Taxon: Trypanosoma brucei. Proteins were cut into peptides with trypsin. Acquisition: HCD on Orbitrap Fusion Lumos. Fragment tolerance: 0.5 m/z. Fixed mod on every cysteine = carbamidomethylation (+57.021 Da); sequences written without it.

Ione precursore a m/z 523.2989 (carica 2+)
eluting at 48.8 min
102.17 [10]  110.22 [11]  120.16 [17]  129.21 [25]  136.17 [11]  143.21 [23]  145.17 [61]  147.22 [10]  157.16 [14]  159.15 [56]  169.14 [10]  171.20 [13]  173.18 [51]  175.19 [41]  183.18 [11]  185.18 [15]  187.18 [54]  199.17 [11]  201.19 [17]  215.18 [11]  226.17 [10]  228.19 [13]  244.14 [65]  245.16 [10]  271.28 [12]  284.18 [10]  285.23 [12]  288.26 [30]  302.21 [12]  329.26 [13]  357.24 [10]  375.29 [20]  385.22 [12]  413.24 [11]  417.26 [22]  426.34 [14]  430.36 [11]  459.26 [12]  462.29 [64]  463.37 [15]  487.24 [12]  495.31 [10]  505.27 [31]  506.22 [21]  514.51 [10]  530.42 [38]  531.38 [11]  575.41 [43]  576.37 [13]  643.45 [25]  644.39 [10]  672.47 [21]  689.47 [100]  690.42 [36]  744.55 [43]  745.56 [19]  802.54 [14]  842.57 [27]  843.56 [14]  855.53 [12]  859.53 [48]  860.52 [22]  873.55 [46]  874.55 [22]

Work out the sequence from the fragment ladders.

For the precursor at m/z 523.2989 in charge state 2+, the neutral mass is 1044.583 Da.

y series (read from the C-terminus; start 19.018, water plus a proton):
y1 175.19: +156.17 = R
y2 288.26: +113.07 = L/I
y3 417.26: +129.00 = E
y4 530.42: +113.16 = L/I
y5 643.45: +113.03 = L/I
y6 744.55: +101.10 = T
y7 873.55: +129.00 = E
The gap from the last y ion to the whole peptide (MH+) is 172.04, which corresponds to a gap (could be A + T, or D + G, in either order)

b series (read from the N-terminus; start 1.007, a proton):
b2 173.18: +172.17 = a gap (could be A + T, or D + G, in either order)
b3 302.21: +129.03 = E

Partial sequence: (172.17 Da)ETLLELR. Each L may be isoleucine.

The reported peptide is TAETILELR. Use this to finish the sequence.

The gap of 172.17 is TA, calculated 172.085.
Total: 1044.582 Da calculated, 1044.583 Da from the precursor.

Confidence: 99%
Fragment ions: 175.19 = y1 +R, 288.26 = y2 +L, 417.26 = y3 +E, 530.42 = y4 +L, 643.45 = y5 +I, 744.55 = y6 +T, 873.55 = y7 +E, 173.18 = b2 +TA, 302.21 = b3 +E, 157.16 = y1-H2O, 271.28 = y2-NH3, 855.53 = y7-H2O, 284.18 = b3-H2O, 385.22 = b4-H2O, 145.17 = a2, 375.29 = a4, 514.51 = precursor-H2O²⁺, 531.38 = y4 isotope, 644.39 = y5 isotope, 745.56 = y6 isotope, 874.55 = y7 isotope